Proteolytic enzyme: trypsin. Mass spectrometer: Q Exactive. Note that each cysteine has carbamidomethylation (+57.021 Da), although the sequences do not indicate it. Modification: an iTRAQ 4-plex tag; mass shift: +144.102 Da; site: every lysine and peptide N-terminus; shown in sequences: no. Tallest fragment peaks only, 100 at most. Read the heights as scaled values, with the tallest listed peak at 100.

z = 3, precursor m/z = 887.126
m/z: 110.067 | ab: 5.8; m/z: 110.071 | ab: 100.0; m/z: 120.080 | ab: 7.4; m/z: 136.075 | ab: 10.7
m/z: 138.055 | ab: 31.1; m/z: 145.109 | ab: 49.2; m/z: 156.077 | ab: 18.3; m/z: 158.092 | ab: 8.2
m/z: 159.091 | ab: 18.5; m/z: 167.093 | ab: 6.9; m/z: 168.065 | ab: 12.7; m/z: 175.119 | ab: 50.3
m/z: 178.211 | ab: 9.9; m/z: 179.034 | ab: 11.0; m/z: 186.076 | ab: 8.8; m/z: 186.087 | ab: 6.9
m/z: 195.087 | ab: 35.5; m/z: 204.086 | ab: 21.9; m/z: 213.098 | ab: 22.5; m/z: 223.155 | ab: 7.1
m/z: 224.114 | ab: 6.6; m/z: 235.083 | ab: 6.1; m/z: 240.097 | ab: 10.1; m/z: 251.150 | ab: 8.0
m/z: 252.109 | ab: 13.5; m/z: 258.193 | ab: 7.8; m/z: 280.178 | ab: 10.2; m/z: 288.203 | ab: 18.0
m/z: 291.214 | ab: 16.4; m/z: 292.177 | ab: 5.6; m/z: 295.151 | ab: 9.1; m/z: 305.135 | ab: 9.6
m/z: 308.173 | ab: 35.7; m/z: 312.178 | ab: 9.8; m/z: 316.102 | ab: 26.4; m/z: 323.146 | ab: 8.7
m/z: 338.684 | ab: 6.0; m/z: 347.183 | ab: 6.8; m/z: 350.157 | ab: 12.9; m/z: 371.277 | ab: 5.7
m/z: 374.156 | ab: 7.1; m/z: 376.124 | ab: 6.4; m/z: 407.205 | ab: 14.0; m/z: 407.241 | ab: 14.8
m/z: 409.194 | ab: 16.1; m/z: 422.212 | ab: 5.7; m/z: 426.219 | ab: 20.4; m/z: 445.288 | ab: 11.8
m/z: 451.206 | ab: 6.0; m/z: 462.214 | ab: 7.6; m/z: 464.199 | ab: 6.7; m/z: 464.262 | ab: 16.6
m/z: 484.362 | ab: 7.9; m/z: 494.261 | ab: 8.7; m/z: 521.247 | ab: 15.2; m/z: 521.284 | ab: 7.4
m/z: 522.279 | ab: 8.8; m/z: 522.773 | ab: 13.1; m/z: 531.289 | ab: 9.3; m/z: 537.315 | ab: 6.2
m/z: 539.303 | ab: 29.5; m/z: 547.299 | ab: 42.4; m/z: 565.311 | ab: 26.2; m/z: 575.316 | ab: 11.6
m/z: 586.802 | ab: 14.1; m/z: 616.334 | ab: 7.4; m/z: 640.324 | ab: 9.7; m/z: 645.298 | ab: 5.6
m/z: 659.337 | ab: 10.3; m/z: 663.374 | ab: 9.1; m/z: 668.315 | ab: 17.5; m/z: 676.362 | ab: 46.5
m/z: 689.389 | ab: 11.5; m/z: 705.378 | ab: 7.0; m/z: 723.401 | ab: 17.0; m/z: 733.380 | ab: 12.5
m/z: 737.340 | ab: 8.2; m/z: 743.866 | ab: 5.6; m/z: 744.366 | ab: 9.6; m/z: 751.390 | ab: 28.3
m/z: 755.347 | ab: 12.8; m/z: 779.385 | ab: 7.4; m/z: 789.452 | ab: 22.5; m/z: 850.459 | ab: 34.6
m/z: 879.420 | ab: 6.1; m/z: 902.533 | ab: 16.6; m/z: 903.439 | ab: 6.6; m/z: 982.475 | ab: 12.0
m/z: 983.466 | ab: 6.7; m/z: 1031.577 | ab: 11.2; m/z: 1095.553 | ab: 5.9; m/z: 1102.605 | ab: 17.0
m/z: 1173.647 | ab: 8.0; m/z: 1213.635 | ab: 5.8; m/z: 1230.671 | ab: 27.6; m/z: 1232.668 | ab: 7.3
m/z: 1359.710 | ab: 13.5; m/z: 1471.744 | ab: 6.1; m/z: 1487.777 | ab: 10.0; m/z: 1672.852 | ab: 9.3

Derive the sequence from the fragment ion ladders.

Taking the precursor at m/z 887.126 with its charge of 3+, we get a neutral mass of 2658.356 Da.

Series: y; read from: C-terminus; start: water plus a proton (19.018):
y1 175.119: +156.101 = R
y2 312.178: +137.059 = H
y3 426.219: +114.041 = N
y4 539.303: +113.084 = L/I
y5 676.362: +137.059 = H
y6 789.452: +113.090 = L/I
y7 902.533: +113.081 = L/I
y8 1031.577: +129.044 = E
y9 1102.605: +71.028 = A
y10 1173.647: +71.042 = A
y11 1230.671: +57.024 = G
y12 1359.710: +129.039 = E
y13 1487.777: +128.067 = Q
y15 1672.852: +185.075 = a gap that may be A + N, or G + Q (this step gives no order)
Subtract the last y ion from the whole peptide (MH+): 986.51 = residues left unassigned

Reading from the N-terminal end, the b series starts at a proton (1.007):
b1 308.173: +307.166 = Y with the terminal +144.10
b2 407.241: +99.068 = V
b3 464.262: +57.021 = G
b4 565.311: +101.049 = T
b5 751.390: +186.079 = W
b6 850.459: +99.069 = V

b 850.459 plus y 1672.852 differs from the neutral mass plus two protons by 137.06 = H

These steps get as far as YVGTWVH{185.075}QEGAAELLHLNHR, leaving the gaps open. L stands for leucine or isoleucine, which have the same mass.

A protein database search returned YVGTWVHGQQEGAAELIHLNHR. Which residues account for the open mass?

The gap of 185.075 is GQ, calculated 185.080.
The peptide's calculated mass is 2658.354 Da.

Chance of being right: 99%
Identified fragments: 110.071 -> Imm-H, 136.075 -> Imm-Y, 145.109 -> intact tag, 158.092 -> y1-NH3, 159.091 -> Imm-W, 167.093 -> int. HG-CO, 175.119 -> y1, 186.087 -> int. GQ, 195.087 -> int. HG, 223.155 -> int. IH-CO, 224.114 -> int. NH-CO, 251.150 -> int. IH, 252.109 -> int. NH, 280.178 -> a1, 295.151 -> y2-NH3, 308.173 -> b1, 312.178 -> y2, 323.146 -> int. HGQ, 338.684 -> y5²⁺, 407.241 -> b2, 409.194 -> y3-NH3, 422.212 -> int. VHGQ, 426.219 -> y3, 451.206 -> int. HGQQ, 464.262 -> b3, 494.261 -> b7²⁺, 522.279 -> y4-NH3, 522.773 -> b8²⁺, 537.315 -> a4, 539.303 -> y4, 547.299 -> b4-H2O, 565.311 -> b4, 586.802 -> b9²⁺, 659.337 -> y5-NH3, 676.362 -> y5, 733.380 -> b5-H2O, 743.866 -> b12²⁺, 744.366 -> b12²⁺ iso1, 751.390 -> b5, 779.385 -> b13²⁺, 789.452 -> y6, 850.459 -> b6, 879.420 -> b15²⁺, 902.533 -> y7, 1031.577 -> y8, 1102.605 -> y9, 1173.647 -> y10, 1213.635 -> y11-NH3, 1230.671 -> y11, 1359.710 -> y12, 1487.777 -> y13, 1672.852 -> y15